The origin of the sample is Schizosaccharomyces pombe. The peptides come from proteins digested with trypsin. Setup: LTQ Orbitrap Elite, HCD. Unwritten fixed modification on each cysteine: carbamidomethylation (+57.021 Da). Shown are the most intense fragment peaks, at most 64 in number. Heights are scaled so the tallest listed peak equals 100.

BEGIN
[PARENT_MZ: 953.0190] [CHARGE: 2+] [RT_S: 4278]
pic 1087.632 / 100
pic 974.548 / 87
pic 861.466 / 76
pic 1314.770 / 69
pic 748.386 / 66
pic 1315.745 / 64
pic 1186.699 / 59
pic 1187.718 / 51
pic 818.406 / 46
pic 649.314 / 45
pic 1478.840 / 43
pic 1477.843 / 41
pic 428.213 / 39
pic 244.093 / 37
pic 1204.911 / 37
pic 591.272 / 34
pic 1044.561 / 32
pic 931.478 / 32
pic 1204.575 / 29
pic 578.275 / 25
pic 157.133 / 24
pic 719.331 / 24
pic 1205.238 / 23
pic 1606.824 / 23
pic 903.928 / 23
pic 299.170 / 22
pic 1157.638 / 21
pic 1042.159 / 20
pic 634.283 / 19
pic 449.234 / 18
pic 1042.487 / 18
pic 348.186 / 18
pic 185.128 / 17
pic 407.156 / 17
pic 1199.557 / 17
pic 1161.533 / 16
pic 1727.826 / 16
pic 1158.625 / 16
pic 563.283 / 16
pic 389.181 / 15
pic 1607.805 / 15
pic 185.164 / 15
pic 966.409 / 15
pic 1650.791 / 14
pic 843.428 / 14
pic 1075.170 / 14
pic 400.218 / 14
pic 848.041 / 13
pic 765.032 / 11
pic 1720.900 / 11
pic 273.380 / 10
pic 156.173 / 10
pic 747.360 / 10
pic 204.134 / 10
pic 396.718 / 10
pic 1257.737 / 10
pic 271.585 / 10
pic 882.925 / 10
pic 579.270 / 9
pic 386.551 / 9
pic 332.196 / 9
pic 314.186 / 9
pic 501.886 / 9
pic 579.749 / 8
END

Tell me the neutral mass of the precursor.
1904.023 Da, where the mass equals 2 times (m/z − 1.00728).

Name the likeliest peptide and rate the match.
AINEYQVLLIVAETGSGK - 99%

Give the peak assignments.
y2 204.134 | y4 348.186 | y5 449.234 | y6 578.275 | y7 649.314 | y8 748.386 | y9 861.466 | y10 974.548 | y11 1087.632 | y12 1186.699 | y13 1314.770 | y14 1477.843 | y16 1720.900 | b2 185.128 | b3 299.170 | b4 428.213 | b5 591.272 | b6 719.331 | b7 818.406 | b8 931.478 | b9 1044.561 | b10 1157.638 | a2 157.133 | a4 400.218 | a5 563.283 | NE internal 244.093 | NEY internal 407.156 | y14 isotope 1478.840

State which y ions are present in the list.
y2, y4, y5, y6, y7, y8, y9, y10, y11, y12, y13, y14 and y16.

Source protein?
Pre-mRNA-splicing factor ATP-dependent RNA helicase-like protein cdc28 (cdc28, Q10752), residues 430 to 447.

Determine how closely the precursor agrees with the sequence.
Using the theoretical m/z of 953.0200, one obtains an error of -1.1 ppm.